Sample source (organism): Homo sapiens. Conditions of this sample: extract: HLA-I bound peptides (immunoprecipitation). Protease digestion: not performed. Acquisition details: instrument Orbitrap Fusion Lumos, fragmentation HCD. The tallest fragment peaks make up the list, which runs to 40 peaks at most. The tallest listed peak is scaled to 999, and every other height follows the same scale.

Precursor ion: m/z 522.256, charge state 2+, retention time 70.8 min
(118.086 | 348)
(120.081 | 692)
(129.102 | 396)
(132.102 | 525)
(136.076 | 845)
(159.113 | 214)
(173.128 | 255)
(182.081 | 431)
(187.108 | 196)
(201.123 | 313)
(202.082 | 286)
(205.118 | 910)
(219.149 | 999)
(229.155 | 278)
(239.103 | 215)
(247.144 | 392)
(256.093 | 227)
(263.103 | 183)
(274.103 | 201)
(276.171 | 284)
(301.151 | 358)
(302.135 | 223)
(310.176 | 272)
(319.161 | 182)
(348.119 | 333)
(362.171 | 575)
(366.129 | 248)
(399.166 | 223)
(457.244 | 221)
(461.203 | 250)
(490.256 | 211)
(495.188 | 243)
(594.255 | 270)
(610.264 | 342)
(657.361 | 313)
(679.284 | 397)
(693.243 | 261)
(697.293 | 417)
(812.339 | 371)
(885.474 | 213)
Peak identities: 118.086: y1 +V | 205.118: y2 +S | 319.161: y3 +N | 247.144: b2 +VF | 362.171: b3 +D | 187.108: y2-H2O | 301.151: y3-H2O | 302.135: y3-NH3 | 594.255: b5-H2O | 219.149: a2 | 173.128: internal SI-CO | 201.123: internal SI | 202.082: internal NS | 263.103: internal FD | 348.119: internal DYS-H2O | 366.129: internal DYS | 120.081: F immonium | 136.076: Y immonium
Top candidate: VFDYSINSV, 99%
Molecular formula: C48H70N10O16 | Monoisotopic mass: 1042.4971 Da | Share of listed intensity explained: 54% | Backbone bonds with an ion: 5 of 8 | Protein: Nucleolar protein 11 (NOL11, Q9H8H0) | Protein positions: 526-534 | Precursor neutral mass: 1042.497 Da | Residues the ladder does not order: V1-F2, Y4-I6
Apparently also in the isolation window: GTDLSIFKY (2+), giving 182.081: y1 | 274.103: b3 | 310.176: y2 | 457.244: y3 | 657.361: y5 | 885.474: y7